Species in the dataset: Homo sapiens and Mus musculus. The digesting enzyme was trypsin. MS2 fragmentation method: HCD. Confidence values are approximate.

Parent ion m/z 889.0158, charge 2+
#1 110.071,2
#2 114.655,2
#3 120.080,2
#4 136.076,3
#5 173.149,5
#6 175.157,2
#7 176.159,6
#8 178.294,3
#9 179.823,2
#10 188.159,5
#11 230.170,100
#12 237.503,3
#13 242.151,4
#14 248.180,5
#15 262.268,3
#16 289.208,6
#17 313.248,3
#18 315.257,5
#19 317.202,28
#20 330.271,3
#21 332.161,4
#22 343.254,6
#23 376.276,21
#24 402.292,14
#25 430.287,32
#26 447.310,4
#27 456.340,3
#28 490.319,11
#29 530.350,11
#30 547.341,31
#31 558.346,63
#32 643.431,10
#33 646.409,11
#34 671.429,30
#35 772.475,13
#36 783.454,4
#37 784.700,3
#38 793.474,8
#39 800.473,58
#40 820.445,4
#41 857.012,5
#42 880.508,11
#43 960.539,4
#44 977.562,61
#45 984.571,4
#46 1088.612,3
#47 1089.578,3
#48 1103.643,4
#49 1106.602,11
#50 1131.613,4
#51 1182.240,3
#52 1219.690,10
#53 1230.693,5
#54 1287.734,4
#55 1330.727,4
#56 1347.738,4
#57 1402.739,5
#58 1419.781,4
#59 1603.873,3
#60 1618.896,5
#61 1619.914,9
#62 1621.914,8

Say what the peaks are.
230.170 whole tag, 558.346 b3, 977.562 y7, 800.473 b5, 430.287 b2, 547.341 y3, 671.429 b4, 317.202 b1, 376.276 y1, 402.292 a2, 772.475 a5, 646.409 y4, 1106.602 y8, 530.350 a3, 490.319 y2, 880.508 y6, 643.431 a4, 1219.690 y9, 793.474 y5, 289.208 a1, 1230.693 b9, 960.539 y7-17, 1347.738 y10, 332.161 internal-PSF, 242.151 internal-LQ, 1330.727 y10-17, 1089.578 y8-17, 120.080 Imm-F

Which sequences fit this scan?
1. [+229.1629]-SLQLEPSFVGNK[+229.1629]: 0.99

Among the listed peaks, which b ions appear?
b1, b2, b3, b4, b5 and b9.